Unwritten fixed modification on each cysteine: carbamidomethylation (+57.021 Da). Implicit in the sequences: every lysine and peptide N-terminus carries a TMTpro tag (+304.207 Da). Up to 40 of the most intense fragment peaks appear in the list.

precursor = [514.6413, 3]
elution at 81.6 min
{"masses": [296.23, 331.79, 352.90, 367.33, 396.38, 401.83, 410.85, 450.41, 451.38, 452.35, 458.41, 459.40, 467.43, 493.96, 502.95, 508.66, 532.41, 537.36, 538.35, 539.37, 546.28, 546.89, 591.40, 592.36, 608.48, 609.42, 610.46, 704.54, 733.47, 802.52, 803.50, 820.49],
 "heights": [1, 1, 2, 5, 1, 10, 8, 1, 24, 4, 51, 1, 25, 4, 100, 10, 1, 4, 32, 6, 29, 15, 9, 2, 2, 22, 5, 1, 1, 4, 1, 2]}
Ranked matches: {"ASAQASLASK": "99%"}
Molecular formula: C54[13C]14H118N14[15N]4O21
Mass error: -3.2 ppm
Backbone bonds with an ion: 5 of 9
Taxon: Homo sapiens
Measured neutral mass: 1540.902 Da
Residues whose order the peaks leave open: A1-A5
Explained peaks: [(367.33, "b5++"), (401.83, "b6-H2O++"), (410.85, "b6++"), (451.38, "y1"), (452.35, "y1 13C"), (458.41, "b7-H2O++"), (467.43, "b7++"), (493.96, "b8-H2O++"), (502.95, "b8++"), (508.66, "p-H2O+++"), (537.36, "b9-H2O++"), (538.35, "y2"), (539.37, "y2 13C"), (546.28, "b9++"), (591.40, "y3-H2O"), (609.42, "y3"), (610.46, "y3 13C"), (733.47, "b5"), (802.52, "b6-H2O"), (820.49, "b6")]

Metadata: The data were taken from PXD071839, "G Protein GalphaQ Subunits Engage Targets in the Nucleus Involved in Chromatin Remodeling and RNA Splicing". The sample comes from Homo sapiens. Proteolytic enzyme: trypsin. The instrument in this experiment was Orbitrap Fusion; ions were fragmented by CID. Expect fragment mass errors of up to 0.5 m/z.